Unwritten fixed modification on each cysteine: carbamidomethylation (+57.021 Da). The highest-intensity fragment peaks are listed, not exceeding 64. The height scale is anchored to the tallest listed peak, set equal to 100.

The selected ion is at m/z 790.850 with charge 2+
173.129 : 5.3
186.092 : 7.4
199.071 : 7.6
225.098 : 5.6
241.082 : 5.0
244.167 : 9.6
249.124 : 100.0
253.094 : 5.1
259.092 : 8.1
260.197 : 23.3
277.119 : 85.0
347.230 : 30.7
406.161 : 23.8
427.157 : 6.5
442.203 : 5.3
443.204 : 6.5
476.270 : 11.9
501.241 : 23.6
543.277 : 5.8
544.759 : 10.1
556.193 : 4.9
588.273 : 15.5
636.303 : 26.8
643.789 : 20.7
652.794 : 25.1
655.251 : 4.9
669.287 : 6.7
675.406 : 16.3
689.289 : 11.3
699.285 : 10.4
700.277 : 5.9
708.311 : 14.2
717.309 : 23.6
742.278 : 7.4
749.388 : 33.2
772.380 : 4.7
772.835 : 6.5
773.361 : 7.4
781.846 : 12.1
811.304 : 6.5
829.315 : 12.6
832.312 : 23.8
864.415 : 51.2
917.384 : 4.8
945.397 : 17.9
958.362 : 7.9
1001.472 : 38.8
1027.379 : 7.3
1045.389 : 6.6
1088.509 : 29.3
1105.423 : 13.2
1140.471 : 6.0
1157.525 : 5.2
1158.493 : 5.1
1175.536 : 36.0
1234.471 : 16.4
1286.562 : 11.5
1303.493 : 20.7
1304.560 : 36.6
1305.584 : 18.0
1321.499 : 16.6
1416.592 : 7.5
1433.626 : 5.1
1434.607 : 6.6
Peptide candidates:
- FEESSHDLCESLK: secure, 99%
Chemical formula: C66H101N17O26S | Calculated monoisotopic mass: 1579.6824 Da | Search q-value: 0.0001 | Neutral mass: 1579.685 Da | Order not fixed by the main ion series: L12-K13
Peak assignments: {"y2": 260.197, "y3": 347.230, "y4": 476.270, "y5": 636.303, "y6": 749.388, "y7": 864.415, "y8": 1001.472, "y8²⁺": 501.241, "y9": 1088.509, "y9²⁺": 544.759, "y10": 1175.536, "y10²⁺": 588.273, "y11²⁺": 652.794, "y12": 1433.626, "y12²⁺": 717.309, "b2": 277.119, "b3": 406.161, "b7": 832.312, "b8": 945.397, "b9": 1105.423, "b10": 1234.471, "b11": 1321.499, "y10-H2O": 1157.525, "y11-H2O": 1286.562, "y11-H2O²⁺": 643.789, "y12-H2O²⁺": 708.311, "b11-H2O": 1303.493, "a2": 249.124, "prec-H2O²⁺": 781.846, "int SH": 225.098, "int EE-H2O": 241.082, "int HD": 253.094, "int EE": 259.092, "int SSHD": 427.157}

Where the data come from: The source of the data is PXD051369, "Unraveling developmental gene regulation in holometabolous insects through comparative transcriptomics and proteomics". The sample analysed here came from Bombyx mori. Protein digestion was performed with trypsin. Instrument: Orbitrap Exploris 480 (fragmentation by HCD).